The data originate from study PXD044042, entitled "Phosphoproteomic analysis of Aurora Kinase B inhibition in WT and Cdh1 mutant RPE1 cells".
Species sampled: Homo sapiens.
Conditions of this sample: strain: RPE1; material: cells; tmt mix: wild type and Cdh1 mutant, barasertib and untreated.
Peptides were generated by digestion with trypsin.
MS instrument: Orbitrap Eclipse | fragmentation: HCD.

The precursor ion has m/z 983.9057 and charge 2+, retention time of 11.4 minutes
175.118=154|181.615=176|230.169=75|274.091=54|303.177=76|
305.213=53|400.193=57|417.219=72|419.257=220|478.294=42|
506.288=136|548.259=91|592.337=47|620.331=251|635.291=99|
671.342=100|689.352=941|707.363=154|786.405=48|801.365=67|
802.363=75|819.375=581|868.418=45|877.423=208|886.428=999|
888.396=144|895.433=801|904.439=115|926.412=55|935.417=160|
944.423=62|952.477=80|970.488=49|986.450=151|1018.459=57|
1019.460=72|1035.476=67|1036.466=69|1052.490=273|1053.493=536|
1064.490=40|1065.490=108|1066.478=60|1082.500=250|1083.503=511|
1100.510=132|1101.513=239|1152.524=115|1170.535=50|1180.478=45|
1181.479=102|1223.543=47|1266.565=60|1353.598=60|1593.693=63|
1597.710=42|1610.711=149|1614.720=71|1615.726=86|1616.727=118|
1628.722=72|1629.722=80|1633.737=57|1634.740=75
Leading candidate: (tmtpro)-NSNS(ph)PPS(ph)PSSMNQR
Probability correct: 90%
Alternative assignments: (tmtpro)-NSNS(ph)PPSPS(ph)SMNQR - 5%
Mods: a TMTpro tag on the N-terminus, phosphorylation on S4 and phosphorylation on S7
Formula: C66[13C]7H122N22[15N]2O33P2S
Calculated mass: 1965.7978 Da
Matched intensity: 33%
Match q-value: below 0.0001
Species: Homo sapiens
Identified fragments for the leading candidate: y1 175.118; y2 303.177; intact tag 305.213; y3-NH3 400.193; y3 417.219; b1 419.257; a2 478.294; b2 506.288; y4 548.259; a3 592.337; b3 620.331; y5 635.291; b4-H3PO4 689.352; b5-H3PO4 786.405; y7-H2O 801.365; y7 819.375; y8-H3PO4 888.396; y10-H3PO4 1082.500; y10 1180.478